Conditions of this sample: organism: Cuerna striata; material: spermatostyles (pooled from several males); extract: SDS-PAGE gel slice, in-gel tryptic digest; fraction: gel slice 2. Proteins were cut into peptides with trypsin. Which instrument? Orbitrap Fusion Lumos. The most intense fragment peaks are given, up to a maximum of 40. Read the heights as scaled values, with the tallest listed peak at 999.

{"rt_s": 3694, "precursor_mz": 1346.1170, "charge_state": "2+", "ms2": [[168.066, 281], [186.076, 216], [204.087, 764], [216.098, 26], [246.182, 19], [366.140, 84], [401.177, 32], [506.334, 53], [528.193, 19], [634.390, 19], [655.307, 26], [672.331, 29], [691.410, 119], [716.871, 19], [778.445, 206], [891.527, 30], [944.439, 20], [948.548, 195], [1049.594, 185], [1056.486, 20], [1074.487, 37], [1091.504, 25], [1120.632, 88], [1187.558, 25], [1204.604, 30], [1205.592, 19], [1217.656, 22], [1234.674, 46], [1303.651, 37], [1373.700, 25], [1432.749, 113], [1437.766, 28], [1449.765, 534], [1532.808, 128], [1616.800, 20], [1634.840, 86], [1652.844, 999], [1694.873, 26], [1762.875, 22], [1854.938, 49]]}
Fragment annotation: 246.182 [y2]; 506.334 [y4]; 634.390 [y5]; 691.410 [y6]; 778.445 [y7]; 891.527 [y8]; 948.548 [y9]; 1049.594 [y10]; 1120.632 [y11]; 1234.674 [y12]; 216.098 [b2]; 401.177 [b4]; 672.331 [b7]; 944.439 [b10]; 1091.504 [b11]; 1204.604 [b12]; 1303.651 [b13]; 1217.656 [y12-NH3]; 655.307 [b7-NH3]; 1074.487 [b11-NH3]; 1187.558 [b12-NH3]; 168.066 [oxonium HexNAc-2H2O]; 186.076 [oxonium HexNAc-H2O]; 204.087 [oxonium HexNAc]; 366.140 [oxonium HexHexNAc]; 528.193 [oxonium Hex2HexNAc]; 1449.765 [Y0]; 1652.844 [Y1]
Sequence: SQN(HexNAc3Hex3Fuc1)ATGLSGQFIVK, 90%
Modified residues: an N-glycan of composition HexNAc3Hex3Fuc1 on N3; Elemental formula: C111H183N21O55; Calculated mass: 2690.2168 Da; Precursor error: +1.0 ppm; Bond coverage: 12 of 13; Residues the ladder does not order: S1-Q2